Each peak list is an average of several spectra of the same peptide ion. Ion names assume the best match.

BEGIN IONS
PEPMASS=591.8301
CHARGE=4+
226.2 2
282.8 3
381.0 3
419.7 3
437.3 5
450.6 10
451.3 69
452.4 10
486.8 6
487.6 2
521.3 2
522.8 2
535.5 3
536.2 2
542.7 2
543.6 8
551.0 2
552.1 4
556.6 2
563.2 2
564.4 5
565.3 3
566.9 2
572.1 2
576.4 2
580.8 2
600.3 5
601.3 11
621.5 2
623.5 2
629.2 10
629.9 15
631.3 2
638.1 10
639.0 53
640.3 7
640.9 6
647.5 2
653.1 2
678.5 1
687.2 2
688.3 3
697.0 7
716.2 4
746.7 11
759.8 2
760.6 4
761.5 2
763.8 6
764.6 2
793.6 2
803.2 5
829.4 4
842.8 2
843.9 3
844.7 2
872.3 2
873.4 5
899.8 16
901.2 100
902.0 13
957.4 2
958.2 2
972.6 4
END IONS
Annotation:
- y1, 451.3
- y2, 564.4
- y2++, 282.8
- y10++, 697.0
- y11++, 746.7
- b4, 760.6
- b6, 972.6
- b12++, 843.9
- b14++, 901.2
- y7++ or b7++, 543.6
- y1 isotope, 452.4
- b4 isotope, 761.5
Plausible peptides:
1. [iTRAQ8plex]-VENILVIGHSC[Carbamidomethyl]C[Carbamidomethyl]GGIK[iTRAQ8plex] - very high
Mods: an iTRAQ 8-plex tag on the N-terminus, carbamidomethylation on C11, carbamidomethylation on C12 and an iTRAQ 8-plex tag on K16
Theoretical neutral mass: 2363.2915 Da
Cleavages seen: 6 of 15
Residues whose order the peaks leave open: V1-I4, I7-C12

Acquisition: Sample: Arabidopsis thaliana. Peptides were fragmented with CID. Fragments were measured at unit resolution, so match them within 0.5 m/z.